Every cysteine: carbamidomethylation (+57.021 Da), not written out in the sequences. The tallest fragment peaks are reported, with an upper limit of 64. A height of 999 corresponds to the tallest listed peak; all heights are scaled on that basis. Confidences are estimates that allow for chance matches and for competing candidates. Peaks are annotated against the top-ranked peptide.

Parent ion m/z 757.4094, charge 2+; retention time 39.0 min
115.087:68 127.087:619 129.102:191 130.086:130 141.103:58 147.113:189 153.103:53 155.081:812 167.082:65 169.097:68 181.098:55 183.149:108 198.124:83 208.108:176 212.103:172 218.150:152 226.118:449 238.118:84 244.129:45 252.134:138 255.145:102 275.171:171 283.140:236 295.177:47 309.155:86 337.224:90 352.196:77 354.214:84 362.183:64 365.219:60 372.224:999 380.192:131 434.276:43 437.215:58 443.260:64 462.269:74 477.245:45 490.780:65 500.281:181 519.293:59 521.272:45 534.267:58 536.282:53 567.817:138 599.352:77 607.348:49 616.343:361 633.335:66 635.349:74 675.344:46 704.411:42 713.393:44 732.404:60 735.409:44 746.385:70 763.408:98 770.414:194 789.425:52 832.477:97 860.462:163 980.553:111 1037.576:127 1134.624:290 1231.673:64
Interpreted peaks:
y1 147.113
y2 218.150
y3 275.171
y4 372.224
y5 443.260
y6 500.281
y7 599.352
y8 713.393
y9 770.414
y11 980.553
y11++ 490.780
y12 1037.576
y12++ 519.293
y13 1134.624
y13++ 567.817
y14 1231.673
y14++ 616.343
b2 155.081
b3 226.118
b4 283.140
b5 380.192
b6 477.245
b7 534.267
y1-H2O 129.102
y1-NH3 130.086
y4-H2O 354.214
b3-H2O 208.108
b5-H2O 362.183
a2 127.087
a3 198.124
a4 255.145
a5 352.196
internal PA-CO 141.103
internal PA 169.097
internal GPP 252.134
internal GPPG 309.155
internal PGPI 365.219
internal PPGPI 462.269
internal PGPIGN 536.282
Candidate: GPAGPPGPIGNVGAPGAK
Estimated confidence: 99%
Modified residues: none
Formula: C67H108N20O20
Backbone bonds with an ion: 15 of 17
Protein match: Collagen alpha-1(I) chain (COL1A1, P02452)
Protein's organism: Homo sapiens
Precursor neutral mass: 1512.804 Da

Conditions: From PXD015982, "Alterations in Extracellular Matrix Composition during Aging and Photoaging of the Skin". In terms of species, the sample is from Homo sapiens. The sample: material: skin, hip; extract: insoluble ECM fraction (CNBr digest). The proteins underwent trypsin digestion. Precursors were fragmented using HCD; instrument: LTQ Orbitrap Velos.